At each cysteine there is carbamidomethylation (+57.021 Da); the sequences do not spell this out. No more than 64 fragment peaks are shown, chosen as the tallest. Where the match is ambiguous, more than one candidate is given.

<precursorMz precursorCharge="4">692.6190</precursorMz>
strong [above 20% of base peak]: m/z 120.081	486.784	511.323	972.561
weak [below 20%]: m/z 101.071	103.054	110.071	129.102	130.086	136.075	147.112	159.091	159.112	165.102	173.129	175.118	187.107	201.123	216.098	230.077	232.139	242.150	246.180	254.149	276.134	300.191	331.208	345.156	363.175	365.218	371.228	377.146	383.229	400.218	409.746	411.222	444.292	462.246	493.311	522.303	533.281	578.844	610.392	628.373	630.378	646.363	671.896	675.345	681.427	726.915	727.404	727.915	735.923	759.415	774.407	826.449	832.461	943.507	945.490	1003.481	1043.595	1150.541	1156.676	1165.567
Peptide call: GTLQQFVDNFFQSVLAPGHAVPPAVK (99%)
Modifications: none
Error: -0.9 ppm
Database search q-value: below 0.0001
Precursor neutral mass: 2766.447 Da
Peak labels:
F immonium	120.081
y5	511.323
y10^2+	486.784
y10	972.561
y11^2+	522.303
y14^2+	671.896
y12^2+	578.844
PGHAV internal	462.246
y1	147.112
b3-H2O	254.149
QF internal	276.134
y11	1043.595
LQ internal	242.150
y6	610.392
y1-H2O	129.102
y15-NH3^2+	727.404
y7	681.427
y3-NH3	300.191
Q immonium	101.071
DN internal	230.077
b10	1150.541
y8^2+	409.746
SV internal	187.107
H immonium	110.071
APGH internal	363.175
b7	774.407
y1-NH3	130.086
AVPP internal	365.218
y2	246.180
DNF internal	377.146
b9	1003.481
y15^2+	735.923
y12	1156.676
y13^2+	628.373
y3^2+	159.112
b6	675.345
b4	400.218
QS internal	216.098
y15-H2O^2+	726.915
SVLA internal	371.228

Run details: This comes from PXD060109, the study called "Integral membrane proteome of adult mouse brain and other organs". Taxon: Mus musculus. Sample details: genotype: wild type; material: spleen; extract: integral membrane fraction (carbonate-extracted); time: adult. Digested with trypsin.